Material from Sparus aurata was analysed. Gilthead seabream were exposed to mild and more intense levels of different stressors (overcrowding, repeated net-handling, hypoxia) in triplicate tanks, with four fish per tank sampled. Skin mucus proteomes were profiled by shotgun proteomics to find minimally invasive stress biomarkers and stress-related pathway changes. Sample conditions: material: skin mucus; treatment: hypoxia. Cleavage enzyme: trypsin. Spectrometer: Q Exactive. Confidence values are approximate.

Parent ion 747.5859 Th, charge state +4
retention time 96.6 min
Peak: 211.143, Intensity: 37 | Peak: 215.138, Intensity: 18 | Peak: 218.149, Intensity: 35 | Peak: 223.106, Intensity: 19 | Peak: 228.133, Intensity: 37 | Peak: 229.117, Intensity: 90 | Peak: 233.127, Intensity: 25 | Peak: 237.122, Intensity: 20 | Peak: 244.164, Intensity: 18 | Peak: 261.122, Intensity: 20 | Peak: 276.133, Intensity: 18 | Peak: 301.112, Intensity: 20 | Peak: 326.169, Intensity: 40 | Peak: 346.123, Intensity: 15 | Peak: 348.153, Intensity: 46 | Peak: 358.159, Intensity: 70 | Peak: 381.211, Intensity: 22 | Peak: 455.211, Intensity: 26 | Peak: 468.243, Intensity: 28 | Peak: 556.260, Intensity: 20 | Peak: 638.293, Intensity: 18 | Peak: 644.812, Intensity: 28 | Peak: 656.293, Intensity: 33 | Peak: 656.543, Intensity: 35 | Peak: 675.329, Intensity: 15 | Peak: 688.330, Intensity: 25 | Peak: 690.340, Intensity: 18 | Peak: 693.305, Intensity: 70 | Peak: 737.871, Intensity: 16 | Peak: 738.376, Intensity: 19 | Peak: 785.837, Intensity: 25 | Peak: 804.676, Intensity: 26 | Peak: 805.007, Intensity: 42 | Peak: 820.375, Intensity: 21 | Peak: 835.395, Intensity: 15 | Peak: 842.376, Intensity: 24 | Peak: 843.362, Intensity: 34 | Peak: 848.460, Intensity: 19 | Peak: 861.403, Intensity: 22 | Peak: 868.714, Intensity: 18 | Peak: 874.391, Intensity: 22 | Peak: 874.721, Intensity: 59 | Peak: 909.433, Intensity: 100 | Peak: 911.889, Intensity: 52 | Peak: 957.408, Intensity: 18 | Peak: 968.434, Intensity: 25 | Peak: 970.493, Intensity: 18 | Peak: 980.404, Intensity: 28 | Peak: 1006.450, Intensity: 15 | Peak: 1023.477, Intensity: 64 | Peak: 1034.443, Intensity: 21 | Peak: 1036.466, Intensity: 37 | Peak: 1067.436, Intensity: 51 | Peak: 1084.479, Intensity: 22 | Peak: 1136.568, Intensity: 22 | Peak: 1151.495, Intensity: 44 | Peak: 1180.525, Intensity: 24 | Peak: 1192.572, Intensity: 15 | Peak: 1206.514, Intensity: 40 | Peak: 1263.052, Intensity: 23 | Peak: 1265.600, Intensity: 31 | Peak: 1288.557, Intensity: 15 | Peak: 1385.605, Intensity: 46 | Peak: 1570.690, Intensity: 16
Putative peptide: TTYPIDETMIHN(deam)GQPHDSNFGYSYAK
P(correct): 98%
Other possibilities: none in contention
Calculated mass: 2986.3080 Da
Share of listed intensity explained: 55%
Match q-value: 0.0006
Organism: Sparus aurata
Stretches of unproven order: T1-Y3, D6-E7, T8-M9, G13-Q14, S18-N19, G21-Y22, A25-K26
Peak assignments: y(2) at 218.149, int(N(deam)GQ) at 301.112, int(PID) at 326.169, int(DET) at 346.123, b(3)-H2O at 348.153, int(IDE) at 358.159, y(3) at 381.211, int(PIDE) at 455.211, y(4) at 468.243, int(PIDET) at 556.260, y(23)⁴⁺ at 656.293, y(23)⁴⁺ iso1 at 656.543, y(6) at 688.330, y(12)²⁺ at 693.305, y(14)²⁺ at 785.837, y(21)³⁺ at 804.676, y(21)³⁺ iso1 at 805.007, b(7) at 820.375, y(7) at 835.395, y(22)³⁺ at 842.376, y(15)²⁺ at 843.362, y(23)³⁺ at 874.721, y(16)²⁺ at 911.889, y(17)²⁺ at 968.434, b(9)-H2O at 1034.443, y(9) at 1036.466, y(19)²⁺ at 1084.479, y(10) at 1151.495, y(21)²⁺ at 1206.514, y(22)²⁺ at 1263.052, y(11) at 1288.557, y(12) at 1385.605, y(14) at 1570.690